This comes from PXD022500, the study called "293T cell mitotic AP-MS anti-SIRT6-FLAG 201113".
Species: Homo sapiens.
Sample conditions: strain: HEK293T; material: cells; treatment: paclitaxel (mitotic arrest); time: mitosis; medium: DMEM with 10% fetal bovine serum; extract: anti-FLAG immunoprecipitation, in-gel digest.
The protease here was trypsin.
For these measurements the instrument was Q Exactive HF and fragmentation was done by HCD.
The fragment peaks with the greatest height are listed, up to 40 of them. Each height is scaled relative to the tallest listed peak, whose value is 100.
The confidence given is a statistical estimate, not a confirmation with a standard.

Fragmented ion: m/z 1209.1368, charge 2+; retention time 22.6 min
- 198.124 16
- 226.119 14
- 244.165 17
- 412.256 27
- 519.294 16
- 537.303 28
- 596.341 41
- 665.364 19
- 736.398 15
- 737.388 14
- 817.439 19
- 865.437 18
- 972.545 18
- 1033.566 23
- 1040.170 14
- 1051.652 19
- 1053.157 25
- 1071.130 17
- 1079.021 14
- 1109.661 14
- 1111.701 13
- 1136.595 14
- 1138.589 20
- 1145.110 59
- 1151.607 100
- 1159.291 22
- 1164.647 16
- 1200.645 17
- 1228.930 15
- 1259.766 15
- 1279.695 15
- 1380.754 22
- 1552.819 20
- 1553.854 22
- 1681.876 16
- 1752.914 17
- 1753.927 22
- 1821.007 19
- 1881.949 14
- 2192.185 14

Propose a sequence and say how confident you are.
[+57.0215]-APPTLQAETATKPQATSAPSPAPK
Probability: 90%
Could also be: nothing close

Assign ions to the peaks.
198.124 (a2); 226.119 (b2); 244.165 (y2); 412.256 (y4); 519.294 (b5-18); 537.303 (b5); 596.341 (y6); 665.364 (b6); 736.398 (b7); 737.388 (y8-17); 865.437 (b8); 1136.595 (y23-17^2); 1145.110 (y23^2); 1151.607 (y12); 1279.695 (y13); 1380.754 (y14); 1681.876 (y17); 1752.914 (y18); 1753.927 (y18 isotope)

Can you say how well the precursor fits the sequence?
Error -0.3 ppm vs. calculated m/z 1209.1372.

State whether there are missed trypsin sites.
No missed cleavages.

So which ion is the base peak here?
What appears at m/z 1151.607 is y12, namely the last 12 residues (PQATSAPSPAPK), charge 1+.